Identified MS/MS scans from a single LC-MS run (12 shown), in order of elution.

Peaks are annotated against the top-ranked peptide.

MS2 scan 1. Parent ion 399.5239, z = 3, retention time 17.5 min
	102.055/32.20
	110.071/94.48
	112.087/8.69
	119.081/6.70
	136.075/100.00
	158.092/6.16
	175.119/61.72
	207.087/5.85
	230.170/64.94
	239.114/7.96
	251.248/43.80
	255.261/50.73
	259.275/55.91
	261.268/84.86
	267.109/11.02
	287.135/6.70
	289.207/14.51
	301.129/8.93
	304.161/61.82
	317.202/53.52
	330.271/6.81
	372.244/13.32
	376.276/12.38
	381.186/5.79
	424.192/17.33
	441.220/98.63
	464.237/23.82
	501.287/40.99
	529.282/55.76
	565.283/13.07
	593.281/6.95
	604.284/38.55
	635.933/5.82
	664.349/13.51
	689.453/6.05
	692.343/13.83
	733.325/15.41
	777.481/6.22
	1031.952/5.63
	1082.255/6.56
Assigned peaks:
y(1) +R: 175.119
y(2) +E: 304.161
y(3) +H: 441.220
y(4) +Y: 604.284
y(5) +E: 733.325
b(1) +[TMT6plex]-S: 317.202
b(2) +M[Oxidation]: 464.237
b(3) +E: 593.281
y(1)-NH3: 158.092
y(2)-NH3: 287.135
y(3)-NH3: 424.192
b(3)-CH4SO: 529.282
b(4)-CH4SO: 692.343
a(1): 289.207
a(3): 565.283
internal HE-CO: 239.114
internal HE: 267.109
internal YH: 301.129
Imm-E: 102.055
Imm-H: 110.071
Imm-R-NH3: 112.087
Imm-Y: 136.075
whole tag: 230.170
Potential peptides:
* [TMT6plex]-SM[Oxidation]EYHER, confident, 99%
Cleavages seen: 6 of 6 | Neutral mass: 1195.550 Da

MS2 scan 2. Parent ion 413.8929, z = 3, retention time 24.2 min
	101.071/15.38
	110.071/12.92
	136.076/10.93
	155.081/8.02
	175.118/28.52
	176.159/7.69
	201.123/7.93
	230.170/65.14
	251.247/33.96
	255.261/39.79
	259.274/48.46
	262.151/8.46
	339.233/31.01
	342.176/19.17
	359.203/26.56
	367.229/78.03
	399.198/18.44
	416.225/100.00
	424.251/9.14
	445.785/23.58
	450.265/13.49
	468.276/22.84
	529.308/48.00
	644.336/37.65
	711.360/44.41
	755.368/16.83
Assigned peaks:
y(1) +R: 175.118
y(2) +S: 262.151
y(3) +P: 359.203
y(4) +G: 416.225
y(5) +L: 529.308
y(6) +D: 644.336
b(1) +[TMT6plex]-H: 367.229
b(2) +T: 468.276
b(4) +QD: 711.360
y(3)-NH3: 342.176
y(4)-NH3: 399.198
y(7)-NH3: 755.368
b(2)-H2O: 450.265
a(1): 339.233
internal GP: 155.081
Imm-Q: 101.071
Imm-H: 110.071
whole tag: 230.170
Potential peptides:
* [TMT6plex]-HTQDLGPSR, confident, 99%
Cleavages seen: 8 of 8 | Neutral mass: 1238.657 Da

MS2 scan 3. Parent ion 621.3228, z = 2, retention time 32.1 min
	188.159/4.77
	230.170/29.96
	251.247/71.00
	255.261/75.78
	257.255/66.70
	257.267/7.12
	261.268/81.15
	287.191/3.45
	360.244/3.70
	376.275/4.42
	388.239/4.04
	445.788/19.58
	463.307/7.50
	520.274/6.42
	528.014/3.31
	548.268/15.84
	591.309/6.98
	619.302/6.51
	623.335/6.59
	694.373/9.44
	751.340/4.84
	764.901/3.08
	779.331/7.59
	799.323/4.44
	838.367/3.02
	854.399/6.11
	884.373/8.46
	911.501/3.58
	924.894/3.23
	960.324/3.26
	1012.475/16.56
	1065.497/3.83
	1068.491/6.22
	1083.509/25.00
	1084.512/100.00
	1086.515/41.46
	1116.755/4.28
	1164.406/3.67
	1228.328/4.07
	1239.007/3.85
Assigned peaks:
y(1) +K[TMT6plex]: 376.275
y(2) +S: 463.307
y(3) +C[Carbamidomethyl]: 623.335
y(4) +A: 694.373
y(5) +C[Carbamidomethyl]: 854.399
b(1) +[TMT6plex]-G: 287.191
b(2) +T: 388.239
b(3) +C[Carbamidomethyl]: 548.268
b(4) +A: 619.302
b(5) +C[Carbamidomethyl]: 779.331
a(2): 360.244
a(3): 520.274
a(4): 591.309
a(5): 751.340
whole tag: 230.170
Potential peptides:
* [TMT6plex]-GTC[Carbamidomethyl]AC[Carbamidomethyl]SK[TMT6plex], fairly confident, 90%
Cleavages seen: 6 of 6 | Neutral mass: 1240.631 Da

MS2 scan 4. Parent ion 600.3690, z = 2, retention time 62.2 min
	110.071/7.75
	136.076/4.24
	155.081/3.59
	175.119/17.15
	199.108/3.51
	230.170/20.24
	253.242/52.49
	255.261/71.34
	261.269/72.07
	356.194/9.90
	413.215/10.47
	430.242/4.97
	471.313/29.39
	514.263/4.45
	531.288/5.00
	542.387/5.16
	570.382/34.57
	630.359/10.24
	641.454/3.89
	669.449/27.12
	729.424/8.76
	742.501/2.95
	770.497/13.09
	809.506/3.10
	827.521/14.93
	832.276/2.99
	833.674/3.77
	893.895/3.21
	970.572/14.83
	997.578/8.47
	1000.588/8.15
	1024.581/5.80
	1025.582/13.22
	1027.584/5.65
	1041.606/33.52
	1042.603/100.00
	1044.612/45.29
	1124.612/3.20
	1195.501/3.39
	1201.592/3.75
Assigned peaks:
y(1) +R: 175.119
y(4) +GPT: 430.242
y(5) +T: 531.288
y(6) +V: 630.359
y(7) +V: 729.424
b(2) +[Acetyl]-AK[TMT6plex]: 471.313
b(3) +V: 570.382
b(4) +V: 669.449
b(5) +T: 770.497
b(6) +G: 827.521
y(3)-NH3: 356.194
y(4)-NH3: 413.215
y(5)-NH3: 514.263
b(6)-H2O: 809.506
a(3): 542.387
a(4): 641.454
a(5): 742.501
whole tag: 230.170
Potential peptides:
* [Acetyl]-AK[TMT6plex]VVTGPTR, confident, 99%
Cleavages seen: 6 of 8 | Neutral mass: 1198.723 Da

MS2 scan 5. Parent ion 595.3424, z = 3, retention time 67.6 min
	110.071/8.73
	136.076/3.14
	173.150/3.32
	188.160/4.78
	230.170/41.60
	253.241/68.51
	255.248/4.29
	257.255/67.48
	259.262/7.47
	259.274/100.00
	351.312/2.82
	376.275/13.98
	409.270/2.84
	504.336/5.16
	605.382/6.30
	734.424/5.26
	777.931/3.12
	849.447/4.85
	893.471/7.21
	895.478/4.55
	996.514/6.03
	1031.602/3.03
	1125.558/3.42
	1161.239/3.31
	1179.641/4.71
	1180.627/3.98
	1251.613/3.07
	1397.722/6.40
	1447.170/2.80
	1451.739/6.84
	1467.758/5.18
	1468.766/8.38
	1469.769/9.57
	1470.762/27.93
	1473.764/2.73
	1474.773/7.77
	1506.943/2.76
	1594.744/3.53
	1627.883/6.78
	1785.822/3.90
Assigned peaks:
y(1) +K[TMT6plex]: 376.275
y(2) +Q: 504.336
y(3) +T: 605.382
y(4) +E: 734.424
y(5) +D: 849.447
y(6) +F: 996.514
b(6): 1179.641
whole tag: 230.170
Potential peptides:
* [TMT6plex]-SNK[TMT6plex]FDETQK[TMT6plex], fairly confident, 90%
Cleavages seen: 6 of 8 | Neutral mass: 1783.005 Da

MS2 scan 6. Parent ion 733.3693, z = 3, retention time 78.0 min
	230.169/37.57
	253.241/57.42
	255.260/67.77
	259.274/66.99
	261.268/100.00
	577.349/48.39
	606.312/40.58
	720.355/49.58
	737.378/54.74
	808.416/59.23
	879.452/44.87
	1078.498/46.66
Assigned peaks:
y(3) +NSK[TMT6plex]: 577.349
y(4) +C[Carbamidomethyl]: 737.378
y(5) +A: 808.416
y(6) +A: 879.452
b(4): 606.312
b(5) +N: 720.355
b(8) +TQE: 1078.498
whole tag: 230.169
Potential peptides:
* [TMT6plex]-ASAM[Oxidation]NTQELQAAC[Carbamidomethyl]NSK[TMT6plex], fairly confident, 90%
Cleavages seen: 7 of 15 | Neutral mass: 2197.086 Da

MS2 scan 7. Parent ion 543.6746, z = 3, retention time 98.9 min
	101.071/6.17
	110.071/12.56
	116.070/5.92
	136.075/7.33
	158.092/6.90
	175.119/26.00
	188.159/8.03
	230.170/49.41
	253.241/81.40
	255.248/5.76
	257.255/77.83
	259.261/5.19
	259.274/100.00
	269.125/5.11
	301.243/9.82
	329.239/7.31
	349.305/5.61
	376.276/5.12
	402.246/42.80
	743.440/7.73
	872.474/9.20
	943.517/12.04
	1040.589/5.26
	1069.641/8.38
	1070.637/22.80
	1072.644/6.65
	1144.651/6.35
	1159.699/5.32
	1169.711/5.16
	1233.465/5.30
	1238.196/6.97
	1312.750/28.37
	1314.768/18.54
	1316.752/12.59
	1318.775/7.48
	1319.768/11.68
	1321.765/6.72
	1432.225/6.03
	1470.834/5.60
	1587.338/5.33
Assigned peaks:
y(1) +R: 175.119
y(3) +VQ: 402.246
y(6) +LID: 743.440
y(8) +AE: 943.517
b(1) +[TMT6plex]-V: 329.239
y(1)-NH3: 158.092
a(1): 301.243
Imm-Q: 101.071
whole tag: 230.170
Potential peptides:
* [TMT6plex]-VK[TMT6plex]AELIDVQR, confident, 99%
Cleavages seen: 5 of 9 | Neutral mass: 1628.002 Da

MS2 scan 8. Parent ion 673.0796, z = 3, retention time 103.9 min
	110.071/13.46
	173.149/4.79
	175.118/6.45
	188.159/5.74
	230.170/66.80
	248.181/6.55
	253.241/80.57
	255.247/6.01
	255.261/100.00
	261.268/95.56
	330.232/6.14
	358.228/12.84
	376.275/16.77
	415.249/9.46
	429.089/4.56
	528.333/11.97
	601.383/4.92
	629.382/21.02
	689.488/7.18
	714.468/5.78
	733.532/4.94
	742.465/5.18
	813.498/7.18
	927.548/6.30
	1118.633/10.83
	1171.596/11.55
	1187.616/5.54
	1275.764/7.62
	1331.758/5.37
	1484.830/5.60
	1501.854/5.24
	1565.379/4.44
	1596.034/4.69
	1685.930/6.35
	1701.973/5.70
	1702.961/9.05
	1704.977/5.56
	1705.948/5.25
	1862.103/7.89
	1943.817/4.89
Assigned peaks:
y(1) +K[TMT6plex]: 376.275
y(2) +K[TMT6plex]: 733.532
y(7): 1275.764
b(1) +[TMT6plex]-Q: 358.228
b(2) +G: 415.249
b(3) +I: 528.333
b(4) +T: 629.382
b(5) +I: 742.465
b(6) +A: 813.498
b(7) +N: 927.548
a(1): 330.232
a(4): 601.383
a(5): 714.468
whole tag: 230.170
Potential peptides:
* [TMT6plex]-QGITIANEDLK[TMT6plex]K[TMT6plex], confident, 99%
Cleavages seen: 9 of 11 | Neutral mass: 2016.217 Da

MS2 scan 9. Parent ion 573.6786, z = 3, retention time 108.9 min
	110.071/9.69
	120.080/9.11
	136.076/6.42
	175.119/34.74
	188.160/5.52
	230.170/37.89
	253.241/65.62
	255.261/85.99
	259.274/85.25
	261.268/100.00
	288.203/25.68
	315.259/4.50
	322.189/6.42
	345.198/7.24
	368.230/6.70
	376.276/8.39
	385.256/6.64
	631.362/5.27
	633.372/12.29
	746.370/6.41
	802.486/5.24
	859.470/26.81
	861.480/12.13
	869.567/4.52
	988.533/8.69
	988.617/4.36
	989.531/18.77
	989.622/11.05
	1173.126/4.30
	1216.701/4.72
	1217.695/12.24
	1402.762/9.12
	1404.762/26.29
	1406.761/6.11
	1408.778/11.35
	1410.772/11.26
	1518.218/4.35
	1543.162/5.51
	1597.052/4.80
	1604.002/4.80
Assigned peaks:
y(1) +R: 175.119
y(2) +L: 288.203
y(3) +P: 385.256
y(5) +TF: 633.372
y(7) +VE: 861.480
b(1) +[TMT6plex]-D: 345.198
y(3)-NH3: 368.230
Imm-F: 120.080
whole tag: 230.170
Potential peptides:
* [TMT6plex]-DGVK[TMT6plex]VETFPLR, confident, 99%
Cleavages seen: 6 of 10 | Neutral mass: 1718.014 Da

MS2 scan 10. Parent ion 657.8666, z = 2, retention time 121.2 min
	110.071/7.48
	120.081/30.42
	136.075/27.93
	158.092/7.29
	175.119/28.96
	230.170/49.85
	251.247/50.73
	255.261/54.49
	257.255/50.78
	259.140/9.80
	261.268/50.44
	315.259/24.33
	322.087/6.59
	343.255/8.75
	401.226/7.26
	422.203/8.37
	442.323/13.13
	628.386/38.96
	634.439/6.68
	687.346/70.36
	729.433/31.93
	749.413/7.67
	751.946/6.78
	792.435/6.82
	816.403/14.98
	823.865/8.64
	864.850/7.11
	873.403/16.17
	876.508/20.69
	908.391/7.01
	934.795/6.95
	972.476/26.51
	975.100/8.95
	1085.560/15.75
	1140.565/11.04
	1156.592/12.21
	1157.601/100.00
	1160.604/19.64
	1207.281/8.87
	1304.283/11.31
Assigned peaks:
y(1) +R: 175.119
y(5): 687.346
y(7) +AD: 873.403
y(8) +V: 972.476
b(1) +[TMT6plex]-I: 343.255
b(2) +V: 442.323
b(4) +AD: 628.386
b(5) +T: 729.433
b(6) +F: 876.508
y(1)-NH3: 158.092
y(2)-NH3: 259.140
y(3)-NH3: 422.203
a(1): 315.259
Imm-F: 120.081
Imm-Y: 136.075
whole tag: 230.170
Potential peptides:
* [TMT6plex]-IVADTFYTR, confident, 99%
Cleavages seen: 6 of 8 | Neutral mass: 1313.719 Da

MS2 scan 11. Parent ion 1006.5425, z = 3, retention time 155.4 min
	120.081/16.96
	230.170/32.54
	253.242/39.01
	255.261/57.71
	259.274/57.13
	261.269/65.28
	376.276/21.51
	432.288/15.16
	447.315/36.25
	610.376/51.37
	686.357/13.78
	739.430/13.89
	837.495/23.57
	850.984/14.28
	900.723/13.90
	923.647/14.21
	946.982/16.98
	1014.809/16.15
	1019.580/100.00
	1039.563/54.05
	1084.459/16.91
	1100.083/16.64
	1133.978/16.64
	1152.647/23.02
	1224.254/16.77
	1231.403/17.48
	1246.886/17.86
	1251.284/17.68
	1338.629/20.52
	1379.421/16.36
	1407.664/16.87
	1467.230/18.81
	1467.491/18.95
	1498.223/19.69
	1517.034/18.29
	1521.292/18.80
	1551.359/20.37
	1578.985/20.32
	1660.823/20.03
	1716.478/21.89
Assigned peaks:
y(1) +K[TMT6plex]: 376.276
y(2) +A: 447.315
y(3) +Y: 610.376
y(7): 1039.563
y(8) +L: 1152.647
b(5): 1019.580
Imm-F: 120.081
whole tag: 230.170
Potential peptides:
* [TMT6plex]-K[TMT6plex]ESTDPMETQFLLSDQVYAK[TMT6plex], fairly confident, 90%
Cleavages seen: 6 of 19 | Neutral mass: 3016.606 Da

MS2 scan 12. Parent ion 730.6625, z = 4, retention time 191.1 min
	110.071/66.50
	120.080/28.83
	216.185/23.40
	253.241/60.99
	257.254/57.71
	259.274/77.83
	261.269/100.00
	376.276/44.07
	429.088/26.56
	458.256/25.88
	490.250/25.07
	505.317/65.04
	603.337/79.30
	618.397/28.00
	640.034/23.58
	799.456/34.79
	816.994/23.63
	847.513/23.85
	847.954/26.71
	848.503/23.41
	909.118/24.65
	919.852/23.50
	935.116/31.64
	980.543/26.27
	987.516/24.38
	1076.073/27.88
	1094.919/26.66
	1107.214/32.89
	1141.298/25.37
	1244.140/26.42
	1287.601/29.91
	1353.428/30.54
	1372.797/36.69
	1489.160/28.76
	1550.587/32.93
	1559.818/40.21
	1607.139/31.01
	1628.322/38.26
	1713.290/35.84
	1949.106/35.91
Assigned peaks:
y(1) +K[TMT6plex]: 376.276
y(2) +E: 505.317
y(3) +I: 618.397
y(5) +TQ: 847.513
b(2) +[TMT6plex]-EM: 490.250
b(3) +I: 603.337
b(5) +PV: 799.456
Imm-H: 110.071
Potential peptides:
* [TMT6plex]-EMIPVIQEITHDQPVITQIEK[TMT6plex], fairly confident, 90%
Cleavages seen: 7 of 20 | Neutral mass: 2918.621 Da

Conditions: The analysed material came from Mytilus galloprovincialis. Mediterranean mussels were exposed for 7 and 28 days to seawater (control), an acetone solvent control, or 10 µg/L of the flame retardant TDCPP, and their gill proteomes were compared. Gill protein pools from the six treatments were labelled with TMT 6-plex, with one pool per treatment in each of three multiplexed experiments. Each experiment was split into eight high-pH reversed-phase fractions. Conditions of this sample: run type: fraction series; material: gills; mixed conditions: control, solvent control (acetone) and TDCPP 10 µg/L at 7 and 28 days; extract: high pH reversed-phase peptide fraction; fraction: fraction 5. Protease used: trypsin. The experiment used LTQ Orbitrap Elite as its mass spectrometer.